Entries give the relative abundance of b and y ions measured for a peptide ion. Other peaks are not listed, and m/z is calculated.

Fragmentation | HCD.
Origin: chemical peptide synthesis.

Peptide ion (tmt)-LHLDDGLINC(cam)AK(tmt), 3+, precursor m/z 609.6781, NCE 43
240.660 16 b2++
297.202 5 b3++
304.175 1 y3++
343.254 30 b1+
354.716 28 b4++
376.276 49 y1+
412.229 35 b5++
417.739 3 y5++
440.740 100 b6++
447.313 46 y2+
474.281 8 y6++
480.313 68 b2+
497.282 2 b7++
593.397 9 b3+
607.344 24 y3+
708.424 10 b4+
721.386 29 y4+
823.451 14 b5+
834.471 5 y5+
880.473 31 b6+
947.555 2 y6+
993.557 8 b7+

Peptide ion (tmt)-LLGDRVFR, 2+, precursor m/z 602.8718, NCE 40
175.119 85 y1+
289.182 8 y4++
322.187 16 y2+
343.254 85 b1+
375.206 1 y6++
392.748 46 b5++
421.256 65 y3+
431.748 5 y7++
456.338 40 b2+
513.360 17 b3+
515.816 34 b7++
577.357 45 y4+
628.387 100 b4+
692.384 3 y5+
749.405 5 y6+
784.488 11 b5+
862.489 9 y7+
883.556 3 b6+

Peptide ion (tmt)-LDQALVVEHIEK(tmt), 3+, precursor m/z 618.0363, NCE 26
309.705 2 y3++
343.254 4 b1+
376.276 20 y1+
378.234 62 y4++
442.756 21 y5++
458.281 10 b2+
492.290 20 y6++
505.318 100 y2+
541.824 5 y7++
586.340 3 b3+
598.366 2 y8++
617.853 88 b9++
657.377 18 b4+
674.395 53 b10++
697.914 6 y10++
738.917 14 b11++
755.461 36 y4+
770.461 35 b5+
869.529 37 b6+
884.504 21 y5+
968.598 19 b7+
983.572 9 y6+
1082.641 2 y7+
1097.640 41 b8+

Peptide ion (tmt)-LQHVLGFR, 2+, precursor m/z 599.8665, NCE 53
175.119 37 y1+
322.187 4 y2+
343.254 89 b1+
379.209 14 y3+
471.313 100 b2+
492.293 6 y4+
608.372 14 b3+
728.420 1 y6+

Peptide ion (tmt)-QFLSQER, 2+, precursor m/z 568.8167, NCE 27
175.119 100 y1+
304.162 6 y2+
358.229 55 b1+
432.220 4 y3+
505.297 56 b2+
519.252 17 y4+
618.381 65 b3+
632.336 18 y5+
705.413 45 b4+
779.405 58 y6+
833.472 33 b5+
962.514 52 b6+

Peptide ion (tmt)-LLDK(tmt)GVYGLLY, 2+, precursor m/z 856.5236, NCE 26
295.165 2 y2+
343.254 3 b1+
456.338 2 b2+
542.860 7 b6++
571.365 13 b3+
624.392 14 b7++
628.334 1 y5+
652.903 14 b8++
709.445 62 b9++
765.987 100 b10++
928.623 2 b4+
1084.713 4 b6+
1141.682 14 y8+
1247.776 1 b7+
1256.709 3 y9+
1304.798 1 b8+
1369.793 5 y10+
1417.882 2 b9+

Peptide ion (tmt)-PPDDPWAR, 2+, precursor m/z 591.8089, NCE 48
175.119 52 y1+
246.156 10 y2+
327.223 3 b1+
432.235 4 y3+
529.288 100 y4+
539.303 19 b3+
644.315 2 y5+
654.330 30 b4+
751.382 2 b5+

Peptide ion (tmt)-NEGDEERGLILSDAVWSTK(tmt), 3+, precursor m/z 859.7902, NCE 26
344.213 8 b1+
375.721 1 y4++
376.276 22 y1+
473.256 10 b2+
477.323 18 y2+
530.249 11 b7++
558.760 2 b8++
564.355 37 y3+
615.302 5 b9++
645.304 27 b4+
671.844 10 b10++
728.386 10 b11++
750.435 45 y4+
771.902 5 b12++
774.347 15 b5+
829.415 100 b13++
837.991 10 y13++
849.503 12 y5+
864.934 32 b14++
902.512 19 y14++
914.468 33 b15++
920.540 38 y6+
967.033 23 y15++
1007.508 12 b16++
1024.547 1 y16++
1035.567 5 y7+
1051.024 6 b17++
1053.057 10 y17++
1101.547 3 b18++
1117.579 6 y18++
1122.599 10 y8+
1229.596 1 b9+
1235.683 8 y9+
1348.767 2 y10+
1455.764 1 b11+
1518.873 3 y12+
1657.823 8 b13+
1728.860 2 b14+
1827.929 3 b15+

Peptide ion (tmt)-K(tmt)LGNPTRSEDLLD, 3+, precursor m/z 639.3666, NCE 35
134.045 7 y1+
247.129 17 y2+
294.218 12 b1++
350.760 10 b2++
379.270 12 b3++
436.292 32 b4++
535.342 7 b6++
587.428 2 b1+
721.430 2 b9++
778.943 100 b10++
835.486 46 b11++
892.028 2 b12++
1045.516 10 y9+
1216.580 5 y11+
1329.664 2 y12+

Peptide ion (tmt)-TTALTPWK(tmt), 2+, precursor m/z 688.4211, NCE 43
331.218 45 b1+
376.276 60 y1+
432.266 65 b2+
503.303 100 b3+
562.355 24 y2+
616.387 44 b4+
659.408 49 y3+
717.434 13 b5+
760.456 9 y4+
873.540 1 y5+
944.577 1 y6+

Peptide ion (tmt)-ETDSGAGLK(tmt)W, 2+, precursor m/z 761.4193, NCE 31
359.213 29 b1+
460.260 13 b2+
562.355 37 y2+
575.287 100 b3+
582.317 14 y9++
659.374 82 b9++
662.319 16 b4+
675.439 5 y3+
719.341 14 b5+
732.461 21 y4+
790.378 24 b6+
803.498 6 y5+
847.399 21 b7+
860.519 20 y6+
947.551 78 y7+
960.484 27 b8+
1062.578 14 y8+
1163.626 40 y9+

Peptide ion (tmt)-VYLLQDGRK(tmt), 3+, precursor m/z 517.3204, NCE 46
295.203 67 y3++
329.239 67 b1+
376.276 64 y1+
492.302 100 b2+
529.830 4 y7++
589.398 12 y3+
605.386 65 b3+
611.361 10 y8++
718.470 14 b4+
832.484 5 y5+
945.568 7 y6+
961.556 8 b6+
1221.715 7 y8+

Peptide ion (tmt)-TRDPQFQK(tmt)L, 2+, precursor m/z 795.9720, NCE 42
331.218 10 b1+
487.319 29 b2+
489.360 25 y2+
602.346 100 b3+
617.418 15 y3+
699.399 6 b4+
730.425 6 b8++
764.487 23 y4+
827.457 6 b5+
892.545 6 y5+
974.526 8 b6+
989.598 69 y6+
1102.584 10 b7+
1104.625 9 y7+

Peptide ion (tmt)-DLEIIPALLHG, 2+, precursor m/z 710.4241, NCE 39
213.098 99 y2+
326.182 11 y3+
345.197 13 b1+
439.266 2 y4+
458.281 9 b2+
587.324 73 b3+
607.356 5 y6+
700.408 100 b4+
813.492 88 b5+
910.545 5 b6+
981.582 25 b7+
1094.666 8 b8+
1207.750 2 b9+